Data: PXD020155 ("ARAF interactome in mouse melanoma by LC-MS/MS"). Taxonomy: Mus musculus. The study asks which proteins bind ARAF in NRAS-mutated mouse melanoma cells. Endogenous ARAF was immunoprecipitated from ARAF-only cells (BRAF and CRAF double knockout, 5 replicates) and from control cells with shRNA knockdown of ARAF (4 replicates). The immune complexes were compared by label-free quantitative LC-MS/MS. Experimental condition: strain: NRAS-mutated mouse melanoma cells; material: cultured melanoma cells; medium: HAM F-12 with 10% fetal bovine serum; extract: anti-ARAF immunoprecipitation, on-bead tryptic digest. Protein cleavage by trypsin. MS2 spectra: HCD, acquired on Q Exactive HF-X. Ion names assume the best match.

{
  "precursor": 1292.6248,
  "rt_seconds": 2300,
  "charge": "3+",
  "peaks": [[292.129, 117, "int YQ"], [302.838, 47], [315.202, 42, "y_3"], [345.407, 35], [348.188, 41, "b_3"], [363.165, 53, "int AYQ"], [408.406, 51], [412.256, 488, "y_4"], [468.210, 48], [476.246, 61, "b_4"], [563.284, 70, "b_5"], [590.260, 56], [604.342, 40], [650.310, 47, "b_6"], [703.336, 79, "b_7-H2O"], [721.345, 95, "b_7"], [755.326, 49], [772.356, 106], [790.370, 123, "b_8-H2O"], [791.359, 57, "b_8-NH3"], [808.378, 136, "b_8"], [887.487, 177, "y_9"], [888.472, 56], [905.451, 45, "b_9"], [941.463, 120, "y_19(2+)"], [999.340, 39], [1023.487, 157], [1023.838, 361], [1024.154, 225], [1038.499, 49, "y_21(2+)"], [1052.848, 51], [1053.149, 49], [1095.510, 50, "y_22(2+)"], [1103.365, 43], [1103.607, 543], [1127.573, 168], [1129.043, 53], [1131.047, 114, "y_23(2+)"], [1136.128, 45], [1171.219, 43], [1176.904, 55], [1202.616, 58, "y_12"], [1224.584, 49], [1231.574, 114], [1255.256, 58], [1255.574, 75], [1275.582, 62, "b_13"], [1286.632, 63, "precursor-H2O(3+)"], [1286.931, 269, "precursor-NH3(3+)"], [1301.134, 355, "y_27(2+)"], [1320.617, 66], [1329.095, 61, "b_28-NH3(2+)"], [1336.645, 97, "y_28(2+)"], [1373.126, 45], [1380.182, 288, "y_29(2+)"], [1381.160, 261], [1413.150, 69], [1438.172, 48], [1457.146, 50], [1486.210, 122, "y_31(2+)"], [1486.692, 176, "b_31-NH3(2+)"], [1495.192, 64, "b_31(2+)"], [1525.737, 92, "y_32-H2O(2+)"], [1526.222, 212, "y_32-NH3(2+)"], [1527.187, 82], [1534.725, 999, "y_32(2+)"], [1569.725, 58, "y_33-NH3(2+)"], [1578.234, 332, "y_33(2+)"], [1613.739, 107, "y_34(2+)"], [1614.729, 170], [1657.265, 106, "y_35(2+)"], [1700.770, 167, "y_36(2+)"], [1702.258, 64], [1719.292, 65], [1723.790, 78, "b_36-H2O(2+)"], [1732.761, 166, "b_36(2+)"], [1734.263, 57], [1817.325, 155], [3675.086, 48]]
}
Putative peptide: IAYQSSASPPDSAPGSVANGHGGGRSQHTVDTTSSVPAPK
Estimated probability: 90%
Mods: none
Formula: C162H255N51O60
Monoisotopic mass: 3874.8470 Da
Mass error: +1.4 ppm
Cleavages seen: 18 of 39
Species: Mus musculus
Residues whose order the peaks leave open: I1-Y3, P10-D11, P14-V17, G20-H21, G22-H28, T29-D31, T32-V36, A38-K40